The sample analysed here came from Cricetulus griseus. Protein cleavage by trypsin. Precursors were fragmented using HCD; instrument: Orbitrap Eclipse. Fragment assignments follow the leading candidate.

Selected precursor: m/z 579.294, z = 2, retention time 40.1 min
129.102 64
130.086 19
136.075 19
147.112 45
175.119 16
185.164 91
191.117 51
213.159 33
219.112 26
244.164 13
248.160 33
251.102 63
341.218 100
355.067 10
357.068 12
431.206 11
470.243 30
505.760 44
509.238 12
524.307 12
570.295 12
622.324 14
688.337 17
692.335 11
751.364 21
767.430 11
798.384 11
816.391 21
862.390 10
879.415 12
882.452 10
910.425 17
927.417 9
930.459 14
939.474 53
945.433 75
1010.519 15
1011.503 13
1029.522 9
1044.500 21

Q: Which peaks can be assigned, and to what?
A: 147.11 y1; 248.16 y2; 524.31 y4; 767.43 y6; 882.45 y7; 939.47 y8; 470.24 y8^2; 1010.52 y9; 505.76 y9^2; 219.11 b2; 910.43 b8; 129.10 y1-H2O; 130.09 y1-NH3; 191.12 a2; 570.30 prec-H2O^2; 136.08 imm(Y)

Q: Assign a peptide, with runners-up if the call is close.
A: FAGDKDYLTK
Conf.: firm

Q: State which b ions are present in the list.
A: b2 and b8.

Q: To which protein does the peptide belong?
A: Protein S100-A10 (H671_1g3382, A0A061IKI0), residues 71 to 80 (other genes whose proteins hold it: 1).